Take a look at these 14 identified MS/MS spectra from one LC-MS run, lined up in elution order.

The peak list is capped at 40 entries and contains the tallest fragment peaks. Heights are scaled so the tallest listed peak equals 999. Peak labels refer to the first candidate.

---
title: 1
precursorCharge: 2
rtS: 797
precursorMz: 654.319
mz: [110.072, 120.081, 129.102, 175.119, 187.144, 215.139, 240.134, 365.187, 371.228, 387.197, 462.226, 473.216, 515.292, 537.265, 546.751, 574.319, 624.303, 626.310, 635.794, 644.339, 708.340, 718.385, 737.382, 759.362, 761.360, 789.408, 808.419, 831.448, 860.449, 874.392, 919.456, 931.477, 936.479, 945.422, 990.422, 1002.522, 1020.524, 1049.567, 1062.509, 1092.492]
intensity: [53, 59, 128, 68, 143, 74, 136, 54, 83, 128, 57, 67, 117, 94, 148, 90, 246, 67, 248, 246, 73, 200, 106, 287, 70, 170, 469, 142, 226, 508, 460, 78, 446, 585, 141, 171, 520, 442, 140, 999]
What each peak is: y1 (175.12), y3 (387.20), y4 (515.29), y5 (644.34), y6 (759.36), y7 (874.39), y8 (945.42), y8++ (473.22), y9 (1092.49), y9++ (546.75), b2 (215.14), a2 (187.14), immonium F (120.08)
ID: TLFADDEKPDR as its M+1 isotope (high, 99%)
Calculated mass: 1305.6201 Da

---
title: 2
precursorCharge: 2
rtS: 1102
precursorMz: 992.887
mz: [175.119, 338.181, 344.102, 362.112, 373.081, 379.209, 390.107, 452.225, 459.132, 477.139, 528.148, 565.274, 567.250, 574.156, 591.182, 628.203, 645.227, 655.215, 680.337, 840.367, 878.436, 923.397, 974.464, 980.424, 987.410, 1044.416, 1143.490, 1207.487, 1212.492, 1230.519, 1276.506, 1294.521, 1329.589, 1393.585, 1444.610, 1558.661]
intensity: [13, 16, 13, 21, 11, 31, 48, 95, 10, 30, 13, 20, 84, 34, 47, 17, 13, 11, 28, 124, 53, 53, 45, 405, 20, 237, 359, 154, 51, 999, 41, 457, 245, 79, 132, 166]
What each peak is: y1 (175.12), y2 (338.18), y3 (452.23), y4 (567.25), y5 (680.34), y6 (840.37), y7 (987.41), y8 (1044.42), y9 (1207.49), y10 (1294.52), y11 (1393.59), b3 (362.11), b5 (591.18), y8-CH4SO (980.42), y9-CH4SO (1143.49), y10-CH4SO (1230.52), y10-H2O (1276.51), y11-CH4SO (1329.59), y12-CH4SO (1444.61), y13-CH4SO (1558.66), b3-H2O (344.10), b4-NH3 (459.13), b5-NH3 (574.16), internal C[Carbamidomethyl]ND (390.11), internal SC[Carbamidomethyl]ND (477.14)
ID: NSC[Carbamidomethyl]NDVSYGM[Oxidation]C[Carbamidomethyl]IDNYR as its M+1 isotope (high, 99%)
Calculated mass: 1982.7557 Da; Source protein: Uncharacterized protein (PPAR00522_LOCUS1802, A0A7S0UKM7)

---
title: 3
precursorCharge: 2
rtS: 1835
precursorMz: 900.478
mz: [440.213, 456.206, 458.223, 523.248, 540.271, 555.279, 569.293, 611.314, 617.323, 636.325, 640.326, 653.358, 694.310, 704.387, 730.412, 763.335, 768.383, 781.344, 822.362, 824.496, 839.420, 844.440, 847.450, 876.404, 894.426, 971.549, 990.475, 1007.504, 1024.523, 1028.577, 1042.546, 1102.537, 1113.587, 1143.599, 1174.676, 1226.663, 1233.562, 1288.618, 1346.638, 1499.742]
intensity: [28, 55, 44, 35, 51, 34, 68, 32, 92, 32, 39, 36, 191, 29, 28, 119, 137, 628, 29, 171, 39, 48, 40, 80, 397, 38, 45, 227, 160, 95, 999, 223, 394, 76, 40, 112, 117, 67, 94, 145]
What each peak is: y5 (617.32), y6 (730.41), y7 (844.44), y9 (1042.55), y10 (1113.59), y11 (1226.66), y14 (1499.74), y9-H2O (1024.52), b6-H2O (555.28), internal PTNLN (540.27), internal PTNLNL (653.36)
ID: VTVSGELAPTNLNLDQK as its M+1 isotope (fairly high, 90%)
Calculated mass: 1797.9472 Da; Source protein: Uncharacterized protein (PPAR00522_LOCUS2276, A0A7S0ULA3)

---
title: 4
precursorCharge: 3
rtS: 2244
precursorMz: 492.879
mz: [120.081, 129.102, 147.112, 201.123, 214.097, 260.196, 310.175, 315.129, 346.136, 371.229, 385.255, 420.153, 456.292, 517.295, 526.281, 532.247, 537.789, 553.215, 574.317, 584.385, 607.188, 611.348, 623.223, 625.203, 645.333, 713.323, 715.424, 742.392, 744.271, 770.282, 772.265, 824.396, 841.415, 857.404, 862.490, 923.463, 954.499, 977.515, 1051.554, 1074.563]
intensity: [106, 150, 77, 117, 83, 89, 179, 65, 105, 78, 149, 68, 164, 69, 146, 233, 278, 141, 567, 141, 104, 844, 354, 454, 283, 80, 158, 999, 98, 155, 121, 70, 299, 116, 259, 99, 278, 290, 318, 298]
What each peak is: y1 (147.11), y2 (260.20), y5 (517.30), y6 (574.32), b5 (625.20), b6 (772.27), y1-H2O (129.10), y3-H2O (371.23), b5-H2O (607.19), a6 (744.27), immonium F (120.08)
ID: DLQEDFMGGAELK and an aluminium ion in place of three protons (+23.958 Da), position not fixed by the fragments (fairly high, 90%)
Source protein: Elongation factor Tu, chloroplastic (PPAR00522_LOCUS3207, A0A6U0UDS7)

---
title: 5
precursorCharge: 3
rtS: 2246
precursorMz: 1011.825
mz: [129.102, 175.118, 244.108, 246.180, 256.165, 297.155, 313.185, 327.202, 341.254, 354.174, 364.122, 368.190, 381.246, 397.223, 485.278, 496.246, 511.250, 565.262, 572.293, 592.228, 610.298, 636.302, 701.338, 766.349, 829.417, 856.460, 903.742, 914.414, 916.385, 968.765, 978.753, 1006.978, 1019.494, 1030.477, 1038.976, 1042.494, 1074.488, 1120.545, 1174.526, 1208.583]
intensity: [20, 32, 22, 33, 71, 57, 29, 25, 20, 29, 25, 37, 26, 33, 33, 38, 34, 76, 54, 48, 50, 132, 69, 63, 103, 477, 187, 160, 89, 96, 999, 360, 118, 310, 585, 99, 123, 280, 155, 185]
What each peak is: y2 (246.18), y5 (565.26), y6 (636.30), y11 (1208.58), y19++ (1038.98), y20++ (1074.49), b3 (256.17), y7-CH4SO (701.34), y19-CH4SO++ (1006.98), y19-NH3++ (1030.48), a2 (129.10), internal QAP (297.16), internal GVIG (327.20), internal QAPA (368.19), internal PAQAQ (496.25)
ID: VGVIGWGSQAPAQAQNMQDSLKEAGM[Oxidation]DVK as its M+2 isotope (fairly high, 85%)
Calculated mass: 3030.4539 Da; Source protein: Acetohydroxy-acid reductoisomerase (PPAR00522_LOCUS1196, A0A7S0UNF4)

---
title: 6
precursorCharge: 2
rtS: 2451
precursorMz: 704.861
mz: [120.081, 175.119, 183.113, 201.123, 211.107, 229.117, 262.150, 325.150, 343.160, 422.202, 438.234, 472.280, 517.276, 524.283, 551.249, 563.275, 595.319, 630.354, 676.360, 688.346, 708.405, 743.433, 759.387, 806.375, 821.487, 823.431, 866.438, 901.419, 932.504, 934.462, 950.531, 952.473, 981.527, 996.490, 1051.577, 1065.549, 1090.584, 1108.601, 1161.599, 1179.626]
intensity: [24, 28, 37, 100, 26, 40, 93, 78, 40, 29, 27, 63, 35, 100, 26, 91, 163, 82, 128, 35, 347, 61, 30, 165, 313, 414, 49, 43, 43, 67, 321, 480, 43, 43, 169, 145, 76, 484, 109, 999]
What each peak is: y1 (175.12), y2 (262.15), y5 (563.28), y6 (676.36), y7 (823.43), y8 (952.47), y9 (1065.55), b2 (229.12), b3 (343.16), y8-H2O (934.46), y9-H2O++ (524.28), y10-H2O (1161.60), b2-H2O (211.11), b3-H2O (325.15), b4-H2O (438.23), a2 (201.12), immonium F (120.08)
ID: EVNLEFLSVDSR as its M+1 isotope (high, 99%)
Calculated mass: 1406.7042 Da; Source protein: Uncharacterized protein (PPAR00522_LOCUS1545, A0A7S0UQ57)

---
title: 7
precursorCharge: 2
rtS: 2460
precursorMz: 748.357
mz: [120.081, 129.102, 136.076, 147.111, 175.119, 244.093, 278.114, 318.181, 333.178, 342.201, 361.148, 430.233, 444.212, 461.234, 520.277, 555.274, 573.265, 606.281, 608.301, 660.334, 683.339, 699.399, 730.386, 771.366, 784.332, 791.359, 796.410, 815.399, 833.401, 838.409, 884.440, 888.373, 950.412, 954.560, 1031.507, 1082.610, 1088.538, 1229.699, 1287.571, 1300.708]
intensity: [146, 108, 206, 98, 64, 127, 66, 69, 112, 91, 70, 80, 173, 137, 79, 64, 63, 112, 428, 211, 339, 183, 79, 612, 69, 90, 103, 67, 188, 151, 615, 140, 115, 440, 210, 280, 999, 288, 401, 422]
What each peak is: y1 (147.11), y3 (333.18), y4 (461.23), y5 (608.30), y6 (771.37), y7 (884.44), y8 (1031.51), y9 (1088.54), b3 (244.09), y1-H2O (129.10), y4-NH3 (444.21), internal GFL (318.18), immonium F (120.08), immonium Y (136.08)
ID: GDAYGFLYFQGEK as its M+1 isotope (fairly high, 90%)
Calculated mass: 1493.6827 Da; Source protein: Uncharacterized protein (PPAR00522_LOCUS293, A0A7S0UM05)

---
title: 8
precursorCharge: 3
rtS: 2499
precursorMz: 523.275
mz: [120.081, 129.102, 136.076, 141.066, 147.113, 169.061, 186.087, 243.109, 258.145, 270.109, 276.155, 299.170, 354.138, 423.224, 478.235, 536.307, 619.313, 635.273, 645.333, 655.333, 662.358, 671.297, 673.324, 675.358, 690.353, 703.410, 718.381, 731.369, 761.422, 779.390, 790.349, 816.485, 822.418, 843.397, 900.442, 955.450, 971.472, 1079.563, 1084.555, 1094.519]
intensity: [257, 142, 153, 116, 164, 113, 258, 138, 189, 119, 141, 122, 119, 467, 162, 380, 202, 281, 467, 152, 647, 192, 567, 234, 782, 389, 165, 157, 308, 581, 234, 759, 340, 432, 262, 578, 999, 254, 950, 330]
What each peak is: y1 (147.11), y2 (276.16), y3 (423.22), y4 (536.31), y7 (900.44), y8 (971.47), y9 (1084.56), b2 (186.09), b3 (243.11), y1-H2O (129.10), y2-H2O (258.15), b2-NH3 (169.06), b4-NH3 (354.14), internal GQI (299.17), immonium F (120.08)
ID: ANGQILAVNEIFEK, carrying a sodium ion in place of a proton (+21.982 Da) at an undetermined site (fairly high, 90%)
Source protein: 60S ribosomal protein L18a (PPAR00522_LOCUS14045, A0A7S0YJ75)

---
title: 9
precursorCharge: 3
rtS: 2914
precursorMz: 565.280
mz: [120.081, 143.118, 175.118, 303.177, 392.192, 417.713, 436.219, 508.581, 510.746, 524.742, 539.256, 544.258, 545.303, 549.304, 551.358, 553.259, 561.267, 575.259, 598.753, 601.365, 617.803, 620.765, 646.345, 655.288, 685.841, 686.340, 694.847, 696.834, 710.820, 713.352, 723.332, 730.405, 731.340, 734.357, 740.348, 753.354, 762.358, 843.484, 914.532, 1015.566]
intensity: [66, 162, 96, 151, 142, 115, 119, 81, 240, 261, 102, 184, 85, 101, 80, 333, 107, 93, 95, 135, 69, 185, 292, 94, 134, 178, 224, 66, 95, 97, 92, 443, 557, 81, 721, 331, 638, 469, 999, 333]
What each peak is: y1 (175.12), y2 (303.18), y4 (545.30), y5 (646.35), y10++ (620.77), y13++ (762.36), b6 (551.36), y13-H2O++ (753.35), a2 (143.12)
ID: GLGIIPC[Carbamidomethyl]IGETLEQR, carrying a calcium ion in place of two protons (+37.947 Da) at an undetermined site (fairly high, 90%)
Source protein: Plastid triose phosphate isomerase (A6XGS7)

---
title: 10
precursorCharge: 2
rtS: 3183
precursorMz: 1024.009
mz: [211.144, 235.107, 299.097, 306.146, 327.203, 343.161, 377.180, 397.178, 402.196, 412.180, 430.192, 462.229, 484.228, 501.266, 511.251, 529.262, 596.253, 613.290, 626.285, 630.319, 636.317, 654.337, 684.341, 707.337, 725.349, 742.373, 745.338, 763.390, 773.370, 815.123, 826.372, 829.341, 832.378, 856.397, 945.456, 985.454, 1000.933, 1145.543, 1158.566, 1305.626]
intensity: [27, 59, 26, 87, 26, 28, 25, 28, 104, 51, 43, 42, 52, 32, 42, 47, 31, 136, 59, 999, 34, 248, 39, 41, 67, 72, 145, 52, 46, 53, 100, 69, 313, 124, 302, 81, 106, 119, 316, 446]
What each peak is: y4 (462.23), y6 (630.32), y7 (745.34), y8 (832.38), y9 (945.46), y11 (1158.57), y12 (1305.63), b5 (430.19), b6 (529.26), b8 (742.37), y6-NH3 (613.29), b4-H2O (299.10), b5-H2O (412.18), b6-H2O (511.25), b7-NH3 (626.29), b8-NH3 (725.35), a5 (402.20), a6 (501.27), internal IVN (327.20), internal N[Deamidated]GGI (343.16), internal PANN (397.18)
ID: SN[Deamidated]GGIVNVFNVLSDPANNSK (fairly high, 85%)
Calculated mass: 2046.0018 Da; Source protein: Major facilitator superfamily (MFS) profile domain-containing protein (PPAR00522_LOCUS13057, A0A7S0YI33)

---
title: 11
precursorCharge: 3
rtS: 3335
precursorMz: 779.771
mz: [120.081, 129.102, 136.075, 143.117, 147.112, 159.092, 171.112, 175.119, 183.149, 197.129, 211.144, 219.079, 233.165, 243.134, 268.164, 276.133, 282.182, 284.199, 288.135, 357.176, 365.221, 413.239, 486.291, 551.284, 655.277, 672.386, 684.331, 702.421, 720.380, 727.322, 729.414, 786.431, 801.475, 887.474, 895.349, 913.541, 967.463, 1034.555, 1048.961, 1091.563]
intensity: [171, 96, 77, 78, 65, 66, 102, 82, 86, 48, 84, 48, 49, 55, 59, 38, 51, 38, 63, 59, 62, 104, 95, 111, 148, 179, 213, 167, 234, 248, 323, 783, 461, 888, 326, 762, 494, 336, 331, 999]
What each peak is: y1 (147.11), y7 (729.41), y8 (786.43), y9 (887.47), y10 (1034.56), y11 (1091.56), b6 (702.42), b7 (801.48), y1-H2O (129.10), y5-NH3 (486.29), a2 (233.17), internal AM[Oxidation] (219.08), internal EL (243.13), internal AELV (413.24), immonium F (120.08)
ID: FLKAELVLLAM[Oxidation]GFTGPEATLAK as its M+1 isotope (fairly high, 90%)
Calculated mass: 2335.2861 Da

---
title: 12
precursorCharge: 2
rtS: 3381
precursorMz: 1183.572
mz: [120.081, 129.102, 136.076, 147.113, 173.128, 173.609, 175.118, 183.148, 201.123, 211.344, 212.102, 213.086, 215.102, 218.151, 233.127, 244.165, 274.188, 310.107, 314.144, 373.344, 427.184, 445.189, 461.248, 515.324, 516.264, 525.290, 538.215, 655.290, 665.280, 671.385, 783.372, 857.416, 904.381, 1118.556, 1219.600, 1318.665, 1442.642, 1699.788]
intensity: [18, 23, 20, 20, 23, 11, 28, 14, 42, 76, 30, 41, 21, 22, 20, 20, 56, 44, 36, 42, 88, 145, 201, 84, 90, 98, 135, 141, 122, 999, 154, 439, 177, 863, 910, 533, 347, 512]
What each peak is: y1 (147.11), y2 (218.15), y4 (461.25), y6 (671.39), y10 (1118.56), y11 (1219.60), y12 (1318.67), b2 (201.12), b4 (445.19), y1-H2O (129.10), b4-H2O (427.18), b6-H2O (655.29), a2 (173.13), internal DV (215.10), immonium F (120.08)
ID: SLEDVETC[Carbamidomethyl]LVTGNFEPIGWAK as its M+1 isotope (fairly high, 90%)
Calculated mass: 2364.1308 Da; Source protein: Uncharacterized protein (PPAR00522_LOCUS16785, A0A7S0VE56)

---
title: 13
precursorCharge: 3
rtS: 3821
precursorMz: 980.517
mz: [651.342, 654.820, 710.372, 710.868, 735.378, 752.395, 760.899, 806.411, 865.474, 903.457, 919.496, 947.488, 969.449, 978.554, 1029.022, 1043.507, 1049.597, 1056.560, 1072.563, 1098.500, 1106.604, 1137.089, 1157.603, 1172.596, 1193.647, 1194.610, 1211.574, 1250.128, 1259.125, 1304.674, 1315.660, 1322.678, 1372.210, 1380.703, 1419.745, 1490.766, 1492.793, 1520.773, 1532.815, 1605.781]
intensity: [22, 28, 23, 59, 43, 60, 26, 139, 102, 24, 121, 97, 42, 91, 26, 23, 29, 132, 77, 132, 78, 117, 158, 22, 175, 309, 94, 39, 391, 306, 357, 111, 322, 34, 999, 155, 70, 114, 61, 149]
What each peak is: y5 (651.34), y6 (752.40), y7 (865.47), y8 (978.55), y9 (1049.60), y10 (1106.60), y11 (1193.65), y12 (1322.68), y13 (1419.75), y13++ (710.37), y14 (1532.82), y20++ (1137.09), y21++ (1194.61), y22++ (1259.13), y23++ (1315.66), y24++ (1372.21), y25+++ (947.49), b13 (1520.77), b13++ (760.90), y12-H2O (1304.67), y22-H2O++ (1250.13), b19-H2O++ (1029.02), a13 (1492.79)
ID: VPLLEDESKNFLLPESGAILTYLAER with a sodium ion in place of a proton (+21.982 Da) (unlocalised) (fairly high, 90%)
Source protein: GST N-terminal domain-containing protein (PPAR00522_LOCUS17437, A0A7S0VEM9)

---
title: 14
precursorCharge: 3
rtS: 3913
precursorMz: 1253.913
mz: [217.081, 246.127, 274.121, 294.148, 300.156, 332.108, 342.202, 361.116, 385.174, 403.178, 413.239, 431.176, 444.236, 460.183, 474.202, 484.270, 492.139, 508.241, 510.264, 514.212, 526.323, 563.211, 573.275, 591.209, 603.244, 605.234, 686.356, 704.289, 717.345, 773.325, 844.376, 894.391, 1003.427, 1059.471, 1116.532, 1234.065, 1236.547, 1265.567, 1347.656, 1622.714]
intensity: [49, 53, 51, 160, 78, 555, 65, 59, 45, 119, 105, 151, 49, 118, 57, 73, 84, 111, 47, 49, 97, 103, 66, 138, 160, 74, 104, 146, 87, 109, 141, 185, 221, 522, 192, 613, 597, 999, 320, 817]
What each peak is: y2 (294.15), y4 (508.24), y7 (894.39), y20++ (1265.57), b2 (217.08), b3 (332.11), b4 (431.18), b5 (591.21), b6 (704.29), b9 (1003.43), b10 (1116.53), y10-CH4SO (1236.55), a5 (563.21), internal IAD (300.16), internal DLL (342.20), internal AC[Carbamidomethyl]E (361.12), internal IADL (413.24), internal C[Carbamidomethyl]IAD (460.18), internal IAC[Carbamidomethyl]E (474.20)
ID: TDDVC[Carbamidomethyl]IADLLIAC[Carbamidomethyl]ELEQLC[Carbamidomethyl]LLNYERDDVDM[Oxidation]K as its M+1 isotope (fairly high, 90%)
Calculated mass: 3757.7195 Da; Source protein: GST N-terminal domain-containing protein (PPAR00522_LOCUS17437, A0A7S0VEM9)

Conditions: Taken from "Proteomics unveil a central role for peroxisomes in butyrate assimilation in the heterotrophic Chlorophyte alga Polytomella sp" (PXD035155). Organism(s): Polytomella sp. SAG 198.80. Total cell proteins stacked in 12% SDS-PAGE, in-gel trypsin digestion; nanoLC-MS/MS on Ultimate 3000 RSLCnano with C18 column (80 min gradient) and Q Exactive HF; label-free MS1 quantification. Recorded for this sample: strain: SAG 198.80; material: cells; medium: HBP medium with butyrate (1 gC/L); time: exponential growth phase. Proteins were cut into peptides with trypsin. Data were collected on Q Exactive HF.